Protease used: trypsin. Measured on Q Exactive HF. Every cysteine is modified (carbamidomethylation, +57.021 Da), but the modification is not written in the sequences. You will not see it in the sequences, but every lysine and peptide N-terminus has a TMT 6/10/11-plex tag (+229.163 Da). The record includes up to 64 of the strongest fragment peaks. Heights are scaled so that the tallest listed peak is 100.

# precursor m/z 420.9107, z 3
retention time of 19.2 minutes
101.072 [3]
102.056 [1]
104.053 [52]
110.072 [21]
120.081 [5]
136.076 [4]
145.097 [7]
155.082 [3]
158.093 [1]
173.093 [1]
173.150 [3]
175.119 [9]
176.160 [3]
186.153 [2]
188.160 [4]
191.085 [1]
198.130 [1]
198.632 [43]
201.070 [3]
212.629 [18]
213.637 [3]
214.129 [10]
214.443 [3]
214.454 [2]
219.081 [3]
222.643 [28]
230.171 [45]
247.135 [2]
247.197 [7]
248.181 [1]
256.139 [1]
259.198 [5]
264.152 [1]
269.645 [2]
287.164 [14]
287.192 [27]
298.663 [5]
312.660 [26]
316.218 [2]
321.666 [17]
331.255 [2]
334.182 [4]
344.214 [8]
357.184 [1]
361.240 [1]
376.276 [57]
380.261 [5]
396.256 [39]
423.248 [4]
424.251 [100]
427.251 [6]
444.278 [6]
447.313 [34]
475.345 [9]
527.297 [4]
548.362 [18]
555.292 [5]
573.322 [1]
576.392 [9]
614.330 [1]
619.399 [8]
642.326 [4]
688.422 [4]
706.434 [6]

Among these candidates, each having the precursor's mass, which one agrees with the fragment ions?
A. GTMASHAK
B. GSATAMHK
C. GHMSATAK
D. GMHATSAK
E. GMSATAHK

C; GHMSATAK. In terms of matched b and y ions, the counts are 3 for A, 2 for B, 12 for C, 5 for D and 2 for E.

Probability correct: 99%
Peaks accounted for:
imm. M 104.053
imm. H 110.072
internal AT-CO 145.097
internal AT-H2O 155.082
internal AT 173.093
internal MS-CO 191.085
internal MS-H2O 201.070
b2++ 212.629
internal MS 219.081
cleaved tag 230.171
a1 259.198
b1 287.192
b4-H2O++ 312.660
b4++ 321.666
b5++ 357.184
y1 376.276
a2 396.256
b2 424.251
y2 447.313
a3 527.297
y3 548.362
b3 555.292
a4 614.330
y4 619.399
b4 642.326
y5-H2O 688.422
y5 706.434